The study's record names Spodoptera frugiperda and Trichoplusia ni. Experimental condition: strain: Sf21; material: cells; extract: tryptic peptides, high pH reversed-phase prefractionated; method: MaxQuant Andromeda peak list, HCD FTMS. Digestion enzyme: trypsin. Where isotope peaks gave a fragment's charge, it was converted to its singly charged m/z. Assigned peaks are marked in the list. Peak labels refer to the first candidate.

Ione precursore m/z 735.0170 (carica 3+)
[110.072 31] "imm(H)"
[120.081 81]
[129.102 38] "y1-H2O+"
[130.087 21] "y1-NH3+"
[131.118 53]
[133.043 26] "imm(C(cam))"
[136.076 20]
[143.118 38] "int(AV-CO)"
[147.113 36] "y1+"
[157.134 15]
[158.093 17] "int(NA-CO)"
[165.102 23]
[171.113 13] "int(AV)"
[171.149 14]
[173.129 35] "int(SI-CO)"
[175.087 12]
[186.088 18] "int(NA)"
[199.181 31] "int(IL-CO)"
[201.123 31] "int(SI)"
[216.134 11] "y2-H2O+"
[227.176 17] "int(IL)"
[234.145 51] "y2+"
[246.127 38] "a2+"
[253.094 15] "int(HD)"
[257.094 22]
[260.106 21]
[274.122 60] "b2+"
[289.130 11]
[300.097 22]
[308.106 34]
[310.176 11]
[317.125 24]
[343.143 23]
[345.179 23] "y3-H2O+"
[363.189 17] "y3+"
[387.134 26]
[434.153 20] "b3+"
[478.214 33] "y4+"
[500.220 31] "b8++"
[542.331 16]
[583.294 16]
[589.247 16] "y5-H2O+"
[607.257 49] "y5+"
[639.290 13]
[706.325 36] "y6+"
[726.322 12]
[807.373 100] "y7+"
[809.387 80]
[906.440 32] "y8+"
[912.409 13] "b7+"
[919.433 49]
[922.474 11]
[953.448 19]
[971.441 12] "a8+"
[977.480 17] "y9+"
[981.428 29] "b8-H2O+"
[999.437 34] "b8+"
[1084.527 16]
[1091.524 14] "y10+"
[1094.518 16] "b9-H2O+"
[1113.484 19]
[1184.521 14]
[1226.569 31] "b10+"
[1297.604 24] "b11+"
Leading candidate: LC(cam)C(cam)ILHDSINAVTVEDESK
Estimated probability: 99%
Modified residues: carbamidomethylation on C2 and carbamidomethylation on C3 | Molecular formula: C91H151N25O34S2 | Explained intensity: 61% | Cleavages seen: 14 of 18 | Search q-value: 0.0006 | Precursor neutral mass: 2202.029 Da